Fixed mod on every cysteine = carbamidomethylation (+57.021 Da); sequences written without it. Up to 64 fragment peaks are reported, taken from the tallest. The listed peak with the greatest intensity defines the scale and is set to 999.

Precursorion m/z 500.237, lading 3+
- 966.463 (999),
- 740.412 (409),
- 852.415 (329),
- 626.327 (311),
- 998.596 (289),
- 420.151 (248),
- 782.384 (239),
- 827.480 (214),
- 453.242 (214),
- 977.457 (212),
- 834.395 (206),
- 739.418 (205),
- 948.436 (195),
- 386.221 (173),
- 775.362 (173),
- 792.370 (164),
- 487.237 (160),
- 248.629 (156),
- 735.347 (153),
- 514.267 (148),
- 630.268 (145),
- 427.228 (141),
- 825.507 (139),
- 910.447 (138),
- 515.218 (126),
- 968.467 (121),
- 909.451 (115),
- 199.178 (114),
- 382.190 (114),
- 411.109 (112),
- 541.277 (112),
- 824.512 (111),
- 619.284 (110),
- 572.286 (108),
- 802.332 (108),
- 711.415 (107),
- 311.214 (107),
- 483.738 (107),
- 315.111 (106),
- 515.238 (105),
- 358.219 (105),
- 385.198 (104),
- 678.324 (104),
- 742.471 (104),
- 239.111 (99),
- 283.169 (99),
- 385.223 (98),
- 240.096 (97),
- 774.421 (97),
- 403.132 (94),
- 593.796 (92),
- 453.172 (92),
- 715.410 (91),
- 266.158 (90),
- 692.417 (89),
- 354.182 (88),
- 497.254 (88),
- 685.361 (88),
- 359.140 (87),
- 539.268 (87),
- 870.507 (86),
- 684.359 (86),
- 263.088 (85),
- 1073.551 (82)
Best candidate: CTASLGGAN(-17.03)LGETHK
Estimated probability: 70%
Other contenders: none
Annotation:
385.223: y3
514.267: y4
684.359: y6
852.415: y8
909.451: y9
966.463: y10
483.738: y10++
420.151: b4
248.629: y4-H2O++
382.190: y7-H2O++
834.395: y8-H2O
948.436: y10-H2O
315.111: b3-H2O
515.238: b5-H2O

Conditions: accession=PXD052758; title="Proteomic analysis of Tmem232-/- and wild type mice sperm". The origin of the sample is Mus musculus. Proteolysis: trypsin. Acquired on timsTOF Pro. Note that fragments of known charge are reported as if singly charged.